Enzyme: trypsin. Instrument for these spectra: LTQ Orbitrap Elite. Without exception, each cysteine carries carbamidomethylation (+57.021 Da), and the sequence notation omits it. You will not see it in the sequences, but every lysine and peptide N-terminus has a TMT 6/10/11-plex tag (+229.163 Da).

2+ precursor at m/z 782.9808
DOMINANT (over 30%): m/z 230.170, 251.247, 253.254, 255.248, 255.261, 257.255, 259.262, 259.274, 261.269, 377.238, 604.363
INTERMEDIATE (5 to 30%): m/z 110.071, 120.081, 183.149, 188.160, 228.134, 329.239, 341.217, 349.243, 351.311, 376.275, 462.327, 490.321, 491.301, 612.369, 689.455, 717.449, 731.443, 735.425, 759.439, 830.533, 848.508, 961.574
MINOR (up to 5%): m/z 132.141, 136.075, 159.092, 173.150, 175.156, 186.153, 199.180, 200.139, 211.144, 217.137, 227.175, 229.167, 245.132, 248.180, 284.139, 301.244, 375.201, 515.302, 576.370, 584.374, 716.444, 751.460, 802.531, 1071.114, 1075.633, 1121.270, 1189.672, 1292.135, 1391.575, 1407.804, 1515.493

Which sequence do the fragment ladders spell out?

Precursor m/z = 782.9808, charge = 2+, neutral mass = 1563.947 Da.

y ions, from the C-terminus, starting at water plus a proton (19.018):
y1 376.275: +357.257 = K(+229.16)
y2 491.301: +115.026 = D
y4 735.425: +244.124 = maybe F + P, or L/I + M; order not shown
y5 848.508: +113.083 = L/I
y7 1075.633: +227.125 = maybe A + R, or L/I + N, or Q + V; order not shown
Step from the final y ion to the whole peptide (MH+): 489.32 = maybe F + L/I, after taking off the terminal +229.16; order not shown

We read the b series from the N-terminus, starting from a proton (1.007):
b1 377.238: +376.231 = F with the terminal +229.16
b2 490.321: +113.083 = L/I
b3 604.363: +114.042 = N
b4 717.449: +113.086 = L/I
b5 830.533: +113.084 = L/I
b6 961.574: +131.041 = M
b8 1189.672: +228.098 = maybe D + L/I, or E + V, or M + P, or N + N; order not shown
From the final b ion to the whole peptide (MH+ minus water): 357.27 = K(+229.16)

b 961.574 plus y 491.301 differs from the neutral mass plus two protons by 113.09 = L/I

The spectrum is assigned to FINLLMIDK, calculated mass 1563.946 Da. Telling L from I takes more than these masses.

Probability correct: 0.99
Fragment matches: imm(F) at 120.081; whole tag at 230.170; INL internal at 341.217; a1 at 349.243; y1 at 376.275; b1 at 377.238; a2 at 462.327; b2 at 490.321; y2 at 491.301; a3 at 576.370; b3 at 604.363; a4 at 689.455; b4 at 717.449; y4 at 735.425; a5 at 802.531; b5 at 830.533; y5 at 848.508; b6 at 961.574; y7 at 1075.633; b8 at 1189.672